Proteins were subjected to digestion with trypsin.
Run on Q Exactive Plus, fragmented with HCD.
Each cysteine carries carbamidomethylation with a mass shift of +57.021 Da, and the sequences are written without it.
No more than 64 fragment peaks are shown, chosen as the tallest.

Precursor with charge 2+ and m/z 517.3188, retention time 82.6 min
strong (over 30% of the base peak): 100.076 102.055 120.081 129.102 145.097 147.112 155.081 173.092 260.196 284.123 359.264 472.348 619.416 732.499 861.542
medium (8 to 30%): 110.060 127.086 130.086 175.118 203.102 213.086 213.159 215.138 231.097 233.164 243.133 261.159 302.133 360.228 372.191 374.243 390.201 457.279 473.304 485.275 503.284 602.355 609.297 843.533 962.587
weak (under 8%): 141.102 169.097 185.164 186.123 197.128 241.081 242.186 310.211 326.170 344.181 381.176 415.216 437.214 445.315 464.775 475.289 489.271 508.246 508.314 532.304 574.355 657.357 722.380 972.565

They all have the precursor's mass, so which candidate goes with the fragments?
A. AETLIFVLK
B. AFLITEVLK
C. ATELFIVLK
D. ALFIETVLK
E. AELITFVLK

Chosen: C (ATELFIVLK).

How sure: 99%
Matched peaks: 147.112: y1 | 260.196: y2 | 359.264: y3 | 472.348: y4 | 619.416: y5 | 310.211: y5^2 | 732.499: y6 | 861.542: y7 | 962.587: y8 | 173.092: b2 | 302.133: b3 | 415.216: b4 | 129.102: y1-18 | 130.086: y1-17 | 242.186: y2-18 | 843.533: y7-18 | 155.081: b2-18 | 284.123: b3-18 | 657.357: b6-18 | 145.097: a2 | 508.314: prec-18^2 | 185.164: int(IV-28) | 203.102: int(TE-28) | 213.086: int(TE-18) | 213.159: int(IV) | 215.138: int(EL-28) | 231.097: int(TE) | 233.164: int(LF-28) | 243.133: int(EL) | 261.159: int(LF) | 326.170: int(TEL-18) | 344.181: int(TEL) | 360.228: int(FIV) | 372.191: int(ELF-18) | 374.243: int(LFI) | 390.201: int(ELF) | 503.284: int(ELFI) | 102.055: imm E | 120.081: imm F